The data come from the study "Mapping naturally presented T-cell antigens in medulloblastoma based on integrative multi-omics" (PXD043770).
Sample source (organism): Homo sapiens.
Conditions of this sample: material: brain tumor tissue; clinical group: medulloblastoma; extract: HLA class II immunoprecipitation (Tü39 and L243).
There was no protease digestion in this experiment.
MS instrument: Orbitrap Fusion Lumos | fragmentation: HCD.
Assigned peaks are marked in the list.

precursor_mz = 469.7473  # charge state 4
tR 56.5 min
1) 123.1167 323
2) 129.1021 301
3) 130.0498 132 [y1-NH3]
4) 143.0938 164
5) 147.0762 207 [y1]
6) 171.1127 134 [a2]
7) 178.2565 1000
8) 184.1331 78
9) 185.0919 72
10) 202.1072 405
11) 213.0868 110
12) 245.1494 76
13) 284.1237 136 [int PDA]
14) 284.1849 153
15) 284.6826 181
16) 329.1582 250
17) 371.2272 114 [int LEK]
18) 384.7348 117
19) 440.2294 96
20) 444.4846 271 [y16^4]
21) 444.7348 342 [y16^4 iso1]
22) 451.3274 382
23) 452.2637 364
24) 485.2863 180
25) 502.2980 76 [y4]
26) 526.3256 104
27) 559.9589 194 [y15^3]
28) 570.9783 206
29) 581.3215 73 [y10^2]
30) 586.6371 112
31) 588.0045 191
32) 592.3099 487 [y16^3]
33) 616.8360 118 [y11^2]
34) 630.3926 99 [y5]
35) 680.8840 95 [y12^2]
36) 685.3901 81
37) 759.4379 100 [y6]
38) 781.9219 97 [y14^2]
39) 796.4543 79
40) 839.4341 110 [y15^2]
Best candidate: TPDAMKAAM[+15.9949]ALEKKLNQ
Probability: 0.99
Alternatives: none found
Mass error: +0.4 ppm | Share of listed intensity explained: 36% | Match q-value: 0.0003 | Protein's organism: Homo sapiens | Measured neutral mass: 1874.960 Da | Residues the ladder does not order: A4-M5, A8-L11, K14-N16